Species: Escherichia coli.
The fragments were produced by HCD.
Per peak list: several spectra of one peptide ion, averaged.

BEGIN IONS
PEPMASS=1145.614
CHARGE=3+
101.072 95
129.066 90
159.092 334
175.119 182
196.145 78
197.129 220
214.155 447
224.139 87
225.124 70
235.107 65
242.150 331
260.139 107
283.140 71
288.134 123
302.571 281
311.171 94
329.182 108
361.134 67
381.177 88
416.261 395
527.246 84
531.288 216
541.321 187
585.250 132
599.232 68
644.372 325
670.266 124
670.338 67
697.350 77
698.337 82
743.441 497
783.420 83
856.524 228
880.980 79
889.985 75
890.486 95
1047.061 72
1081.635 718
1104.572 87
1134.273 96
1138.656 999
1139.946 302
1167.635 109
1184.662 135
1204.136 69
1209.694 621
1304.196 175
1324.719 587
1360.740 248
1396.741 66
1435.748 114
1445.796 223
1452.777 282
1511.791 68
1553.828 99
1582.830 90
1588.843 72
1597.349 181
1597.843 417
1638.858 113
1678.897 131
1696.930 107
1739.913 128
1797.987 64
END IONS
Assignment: QLSSEGILSLRPDSVITWQDAGPQIVLDQLR
P(correct): 0.99
Elemental formula: C151H248N42O49 | Theoretical neutral mass: 3433.8205 Da | Stretches of unproven order: Q1-L2, S4-E5, G6-I7, S9-L10, P12-D13, S14-V15, P23-Q24, Q29-L30
Ion assignments: 101.07 [a1] | 129.07 [int(AG)] | 159.09 [immonium W] | 175.12 [y1] | 214.16 [a2] | 224.14 [b2-H2O] | 225.12 [b2-NH3] | 242.15 [b2] | 260.14 [int(TW-CO)] | 283.14 [int(GPQ)] | 288.13 [int(TW)] | 311.17 [b3-H2O] | 329.18 [b3] | 361.13 [int(SSEG)] | 416.26 [y3] | 527.25 [b5-H2O] | 531.29 [y4] | 541.32 [y9^2] | 585.25 [b6-NH3] | 644.37 [y5] | 697.35 [b7-H2O] | 698.34 [b7-NH3] | 743.44 [y6] | 856.52 [y7] | 889.99 [b17-H2O^2] | 890.49 [b17-H2O^2 iso1] | 1047.06 [b19-H2O^2] | 1081.64 [y9] | 1104.57 [b20-H2O^2] | 1138.66 [y10] | 1139.95 [precursor-NH3^3] | 1167.64 [b11-NH3] | 1184.66 [b11] | 1204.14 [y21^2] | 1209.69 [y11] | 1304.20 [y23^2] | 1324.72 [y12] | 1360.74 [y24^2] | 1396.74 [b13] | 1435.75 [y13-NH3] | 1445.80 [y26^2] | 1452.78 [y13] | 1553.83 [y28^2] | 1582.83 [b15] | 1588.84 [y29-NH3^2] | 1597.35 [y29^2] | 1597.84 [y29^2 iso1] | 1638.86 [y14] | 1678.90 [b16-NH3] | 1739.91 [y15]